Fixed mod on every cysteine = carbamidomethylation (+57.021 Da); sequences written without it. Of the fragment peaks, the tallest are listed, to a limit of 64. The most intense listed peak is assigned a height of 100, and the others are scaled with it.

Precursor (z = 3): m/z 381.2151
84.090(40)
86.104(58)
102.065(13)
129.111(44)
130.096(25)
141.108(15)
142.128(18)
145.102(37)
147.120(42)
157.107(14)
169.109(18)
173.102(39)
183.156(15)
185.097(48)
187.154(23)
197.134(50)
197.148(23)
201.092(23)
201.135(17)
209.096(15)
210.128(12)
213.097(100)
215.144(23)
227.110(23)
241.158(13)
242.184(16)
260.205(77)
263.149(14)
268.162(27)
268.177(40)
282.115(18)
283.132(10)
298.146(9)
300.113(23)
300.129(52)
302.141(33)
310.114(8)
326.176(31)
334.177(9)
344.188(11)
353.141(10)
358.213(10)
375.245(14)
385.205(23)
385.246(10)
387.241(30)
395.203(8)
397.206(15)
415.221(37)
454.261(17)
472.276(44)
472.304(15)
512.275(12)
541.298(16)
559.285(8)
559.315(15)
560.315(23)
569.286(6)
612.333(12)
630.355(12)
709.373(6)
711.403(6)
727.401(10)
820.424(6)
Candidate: ITAEPASPDLK (90%)
Molecular formula: C50H84N12O18 | Calculated monoisotopic mass: 1140.6027 Da | Intensity explained: 16% | Observed mass: 1140.623 Da
What each peak is: {"472.276": "y4", "559.315": "y5", "630.355": "y6", "727.401": "y7", "215.144": "b2", "415.221": "b4", "512.275": "b5", "454.261": "y4-H2O", "541.298": "y5-H2O", "612.333": "y6-H2O", "268.162": "b3-H2O", "397.206": "b4-H2O"}

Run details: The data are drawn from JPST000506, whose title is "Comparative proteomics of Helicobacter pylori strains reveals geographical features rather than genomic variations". Conditions of this sample: organism: Helicobacter pylori. Proteolysis was carried out with trypsin.